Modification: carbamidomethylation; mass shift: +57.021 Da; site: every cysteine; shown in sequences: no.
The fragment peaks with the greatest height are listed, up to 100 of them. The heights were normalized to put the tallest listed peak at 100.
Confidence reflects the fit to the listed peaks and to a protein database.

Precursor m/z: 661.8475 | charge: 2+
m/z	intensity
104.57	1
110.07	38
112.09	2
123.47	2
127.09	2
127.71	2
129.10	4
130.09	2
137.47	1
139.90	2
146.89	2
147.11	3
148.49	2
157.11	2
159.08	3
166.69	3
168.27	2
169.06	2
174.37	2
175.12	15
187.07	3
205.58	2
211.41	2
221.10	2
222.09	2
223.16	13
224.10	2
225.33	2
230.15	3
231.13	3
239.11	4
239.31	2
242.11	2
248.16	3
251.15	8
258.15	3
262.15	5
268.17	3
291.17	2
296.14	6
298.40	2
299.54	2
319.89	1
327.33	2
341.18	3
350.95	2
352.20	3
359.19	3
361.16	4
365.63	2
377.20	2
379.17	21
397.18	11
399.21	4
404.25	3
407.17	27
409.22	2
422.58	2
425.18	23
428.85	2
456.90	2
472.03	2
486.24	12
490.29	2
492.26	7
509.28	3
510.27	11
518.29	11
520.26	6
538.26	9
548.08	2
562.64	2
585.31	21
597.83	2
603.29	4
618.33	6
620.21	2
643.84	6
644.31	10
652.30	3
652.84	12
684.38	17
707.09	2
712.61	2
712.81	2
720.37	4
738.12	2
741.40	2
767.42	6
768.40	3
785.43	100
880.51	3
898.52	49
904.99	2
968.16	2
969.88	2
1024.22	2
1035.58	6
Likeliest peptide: Q(+0.98)GTHITVVSHSR
Est. probability: 99%
Chemical formula: C55H91N19O19
Precursor error: +5.0 ppm
Protein's organism: Homo sapiens
Observed mass: 1321.680 Da
Stretches of unproven order: Q1-G2
Annotation: Imm-H at 110.07, Imm-R-NH3 at 112.09, y1-H2O at 157.11, a2 at 159.08, b2-H2O at 169.06, y1 at 175.12, b2 at 187.07, internal TH-H2O at 221.10, internal HI-CO at 223.16, internal TH at 239.11, internal HI at 251.15, y2 at 262.15, internal GTH at 296.14, internal THI at 352.20, a4 at 397.18, y3 at 399.21, b4-H2O at 407.17, b4 at 425.18, y4 at 486.24, y9-H2O²⁺ at 509.28, a5 at 510.27, y9²⁺ at 518.29, b5-H2O at 520.26, b5 at 538.26, y5 at 585.31, parent-H2O²⁺ at 652.84, y6 at 684.38, b7-H2O at 720.37, y7-H2O at 767.42, y7-NH3 at 768.40, y7 at 785.43, y8-H2O at 880.51, y8 at 898.52, y9 at 1035.58

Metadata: Sample species: Homo sapiens. Recorded for this sample: clinical group: histologically normal; time: adult; material: heart; extract: basic reversed-phase peptide fractionation; method: basic reversed-phase fractionation, LTQ Orbitrap Velos; fraction: 21. Protease used: trypsin. Fragmentation was done with HCD.